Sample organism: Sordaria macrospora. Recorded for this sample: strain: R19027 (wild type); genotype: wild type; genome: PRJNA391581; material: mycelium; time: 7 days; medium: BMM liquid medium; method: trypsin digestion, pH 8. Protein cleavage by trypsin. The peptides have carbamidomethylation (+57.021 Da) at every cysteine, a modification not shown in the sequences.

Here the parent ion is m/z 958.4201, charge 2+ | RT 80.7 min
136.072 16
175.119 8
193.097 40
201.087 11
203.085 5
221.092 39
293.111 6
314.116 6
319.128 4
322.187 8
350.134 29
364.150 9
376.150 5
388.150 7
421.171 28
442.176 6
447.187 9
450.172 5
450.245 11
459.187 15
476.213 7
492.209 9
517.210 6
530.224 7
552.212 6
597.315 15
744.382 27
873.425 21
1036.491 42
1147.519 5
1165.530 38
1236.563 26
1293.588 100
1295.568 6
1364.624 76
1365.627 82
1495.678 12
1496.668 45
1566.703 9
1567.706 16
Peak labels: 175.119 is y1, 322.187 is y2, 450.245 is y3, 597.315 is y4, 744.382 is y5, 873.425 is y6, 1036.491 is y7, 1165.530 is y8, 1236.563 is y9, 1293.588 is y10, 1364.624 is y11, 1495.678 is y12, 1566.703 is y13, 221.092 is b2, 350.134 is b3, 421.171 is b4, 552.212 is b5, 1147.519 is y8-H2O, 193.097 is a2, 201.087 is internal EA, 203.085 is internal AM, 293.111 is internal YE, 364.150 is internal YEA, 1365.627 is y11 isotope, 1567.706 is y13 isotope
Top hit: GYEAMAGAEYEFFQFR
Reliability: firm
Mods: none | Error: +0.5 ppm | Intensity explained: 81% | Bond coverage: 14 of 15 | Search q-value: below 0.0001 | Species: Sordaria macrospora | Measured neutral mass: 1914.826 Da